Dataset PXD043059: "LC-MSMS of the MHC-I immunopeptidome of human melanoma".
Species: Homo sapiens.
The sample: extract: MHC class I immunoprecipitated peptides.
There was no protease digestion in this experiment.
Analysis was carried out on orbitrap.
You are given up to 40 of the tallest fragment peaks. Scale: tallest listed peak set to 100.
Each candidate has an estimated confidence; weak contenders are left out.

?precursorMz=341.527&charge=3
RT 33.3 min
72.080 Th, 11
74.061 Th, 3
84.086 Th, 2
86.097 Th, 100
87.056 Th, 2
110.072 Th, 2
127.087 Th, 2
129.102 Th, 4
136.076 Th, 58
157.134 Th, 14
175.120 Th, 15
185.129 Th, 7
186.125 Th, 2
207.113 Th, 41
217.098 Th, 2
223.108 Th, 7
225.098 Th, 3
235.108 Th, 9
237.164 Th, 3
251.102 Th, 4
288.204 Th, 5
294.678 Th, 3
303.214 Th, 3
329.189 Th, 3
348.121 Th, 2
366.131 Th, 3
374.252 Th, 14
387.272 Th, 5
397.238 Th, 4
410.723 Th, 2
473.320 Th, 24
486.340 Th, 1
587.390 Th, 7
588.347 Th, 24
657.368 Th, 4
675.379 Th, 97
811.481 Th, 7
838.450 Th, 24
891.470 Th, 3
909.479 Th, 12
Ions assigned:
mz,ion
72.08,immonium V
86.10,immonium L/I
136.08,immonium Y
157.13,a2
175.12,y1
185.13,b2
207.11,AY-CO internal
223.11,YS-CO internal
235.11,AY internal
237.16,y4²⁺
251.10,YS internal
294.68,y5²⁺
303.21,y2
329.19,y6-H2O²⁺
348.12,YSD-H2O internal
366.13,YSD internal
374.25,y3
410.72,y7-H2O²⁺
473.32,y4
588.35,y5
657.37,y6-H2O
675.38,y6
838.45,y7
891.47,y8-H2O
909.48,y8
Peptide call: IAYSDVAKR
How sure: 99%
Chemical formula: C45H75N13O14 | Backbone bonds with an ion: 8 of 8 | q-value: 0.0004 | Source protein: Chloride intracellular channel protein 4 (CLIC4, Q9Y696) | Neutral mass: 1021.559 Da